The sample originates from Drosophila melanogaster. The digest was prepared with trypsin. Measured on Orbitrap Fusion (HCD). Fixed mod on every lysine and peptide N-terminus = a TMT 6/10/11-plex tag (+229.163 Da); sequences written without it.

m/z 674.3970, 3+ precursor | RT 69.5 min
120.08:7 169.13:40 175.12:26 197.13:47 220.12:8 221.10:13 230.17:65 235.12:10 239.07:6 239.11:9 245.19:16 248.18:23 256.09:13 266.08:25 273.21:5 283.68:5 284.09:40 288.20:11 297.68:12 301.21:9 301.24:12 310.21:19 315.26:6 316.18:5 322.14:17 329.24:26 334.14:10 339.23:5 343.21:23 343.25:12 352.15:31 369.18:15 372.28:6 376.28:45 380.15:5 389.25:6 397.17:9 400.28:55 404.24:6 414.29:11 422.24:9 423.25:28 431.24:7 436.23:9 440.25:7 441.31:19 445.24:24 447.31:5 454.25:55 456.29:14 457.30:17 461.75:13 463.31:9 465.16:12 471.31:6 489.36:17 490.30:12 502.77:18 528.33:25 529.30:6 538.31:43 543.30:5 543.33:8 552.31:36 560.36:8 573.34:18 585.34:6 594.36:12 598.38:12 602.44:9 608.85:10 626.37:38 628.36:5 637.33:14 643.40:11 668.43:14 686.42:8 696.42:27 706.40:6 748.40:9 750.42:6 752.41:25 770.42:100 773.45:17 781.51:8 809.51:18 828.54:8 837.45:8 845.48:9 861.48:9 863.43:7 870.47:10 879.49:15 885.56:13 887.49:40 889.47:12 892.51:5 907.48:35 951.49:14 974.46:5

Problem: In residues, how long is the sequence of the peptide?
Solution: The peptide is 15 residues long.

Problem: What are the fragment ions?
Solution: 376.28 (y1 +K), 489.36 (y2 +I), 245.19 (y2²⁺), 602.44 (y3 +L), 828.54 (y5 +PE), 885.56 (y6 +G), 301.21 (b1 +A), 400.28 (b2 +V), 457.30 (b3 +G), 594.36 (b4 +H), 297.68 (b4²⁺), 404.24 (b6²⁺ +VN), 461.75 (b7²⁺ +D), 637.33 (b11-NH3²⁺), 273.21 (a1), 372.28 (a2), 230.17 (whole tag)

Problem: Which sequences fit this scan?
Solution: AVGHVNDTLGPELIK
Certainty: 99%

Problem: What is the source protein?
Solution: Enolase (Eno, P15007), residues 132 to 146.